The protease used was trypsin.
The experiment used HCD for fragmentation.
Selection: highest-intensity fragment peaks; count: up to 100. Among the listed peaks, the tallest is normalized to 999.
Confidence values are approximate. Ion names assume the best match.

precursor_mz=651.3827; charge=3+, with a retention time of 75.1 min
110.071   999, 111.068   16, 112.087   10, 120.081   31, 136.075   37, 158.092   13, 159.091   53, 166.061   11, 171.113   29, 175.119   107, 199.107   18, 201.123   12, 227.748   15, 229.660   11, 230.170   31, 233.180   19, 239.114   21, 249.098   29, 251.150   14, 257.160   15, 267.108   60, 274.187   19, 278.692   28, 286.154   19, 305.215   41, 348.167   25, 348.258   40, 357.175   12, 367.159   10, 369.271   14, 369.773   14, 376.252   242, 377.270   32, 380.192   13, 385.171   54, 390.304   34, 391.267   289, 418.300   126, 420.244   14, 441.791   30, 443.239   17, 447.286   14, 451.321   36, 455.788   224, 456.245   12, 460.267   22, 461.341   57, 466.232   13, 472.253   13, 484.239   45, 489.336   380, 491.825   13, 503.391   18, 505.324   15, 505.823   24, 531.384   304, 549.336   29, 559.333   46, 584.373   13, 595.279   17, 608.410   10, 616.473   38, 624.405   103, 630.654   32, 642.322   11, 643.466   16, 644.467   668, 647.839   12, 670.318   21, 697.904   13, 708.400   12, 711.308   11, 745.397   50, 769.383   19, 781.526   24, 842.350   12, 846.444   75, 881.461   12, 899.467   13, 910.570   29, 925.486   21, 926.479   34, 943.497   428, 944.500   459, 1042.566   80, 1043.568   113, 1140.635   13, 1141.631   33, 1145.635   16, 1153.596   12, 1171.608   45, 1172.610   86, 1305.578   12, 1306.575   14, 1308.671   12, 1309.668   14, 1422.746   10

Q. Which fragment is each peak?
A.
y1 +R 175.119
y2 +V 274.187
y3 +W 460.267
y4 +V 559.333
y6 +GE 745.397
y7 +T 846.444
y8 +P 943.497
y8^2+ 472.253
y9 +V 1042.566
y10 +E 1171.608
y11 +H 1308.671
b1 +[TMTpro]-L 418.300
b2 +L 531.384
b3 +L 644.467
b4 +H 781.526
b4^2+ 391.267
b5 +E 910.570
b5^2+ 455.788
b6^2+ +V 505.324
y1-NH3 158.092
y2-NH3 257.160
y3-NH3 443.239
y8-H2O 925.486
y8-NH3 926.479
y10-H2O 1153.596
a1 390.304
a2 503.391
a3 616.473
internal PT-CO 171.113
internal PT 199.107
internal HE-CO 239.114
internal HE-H2O 249.098
internal LH 251.150
internal HE 267.108
internal VW 286.154
internal LHE 380.192
internal PTGE 385.171
internal PTGEV 484.239
internal PTGEVW 670.318
imm. H 110.071
imm. R-NH3 112.087
imm. W 159.091
tag ion 305.215
y8 M+1 944.500
y11 M+1 1309.668

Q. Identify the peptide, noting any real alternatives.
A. [TMTpro]-LLLHEVPTGEVWVR, probability 99%